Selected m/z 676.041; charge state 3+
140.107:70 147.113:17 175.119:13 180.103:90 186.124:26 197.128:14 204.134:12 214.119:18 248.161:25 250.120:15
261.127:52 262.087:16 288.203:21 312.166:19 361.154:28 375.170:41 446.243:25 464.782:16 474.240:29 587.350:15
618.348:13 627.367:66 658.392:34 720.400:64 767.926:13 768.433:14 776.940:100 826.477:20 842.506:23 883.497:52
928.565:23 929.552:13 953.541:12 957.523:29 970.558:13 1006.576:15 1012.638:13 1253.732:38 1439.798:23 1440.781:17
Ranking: {"IM[Oxidation]NVIGEPIDERGPIKTK": "90%"}
Modifications: oxidation on M2; Molecular formula: C88H152N24O28S; Explained intensity: 61%; Bonds covered: 8 of 17; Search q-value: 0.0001; Organism: Homo sapiens; Measured neutral mass: 2025.101 Da; Order not shown by the fragments: I1-M2, G6-E7, P8-D10, E11-K16
Matched peaks: 147.113 y1+ | 248.161 y2+ | 928.565 y8+ | 464.782 y8++ | 1253.732 y11+ | 627.367 y11++ | 1439.798 y13+ | 720.400 y13++ | 776.940 y14++ | 826.477 y15++ | 883.497 y16++ | 261.127 b2+ | 375.170 b3+ | 474.240 b4+ | 768.433 y14-NH3++ | 197.128 b2-CH4SO+ | 446.243 a4+ | 186.124 NV-CO internal | 214.119 NV internal | 262.087 M[Oxidation]N internal | 361.154 M[Oxidation]NV internal

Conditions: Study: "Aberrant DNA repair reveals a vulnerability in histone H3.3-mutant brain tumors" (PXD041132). Material from Homo sapiens was analysed. Sample conditions: strain: U2OS; material: cells (histone gel bands from total extract). The protein sample was treated with trypsin for digestion. Recorded with HCD fragmentation (instrument: Q Exactive HF).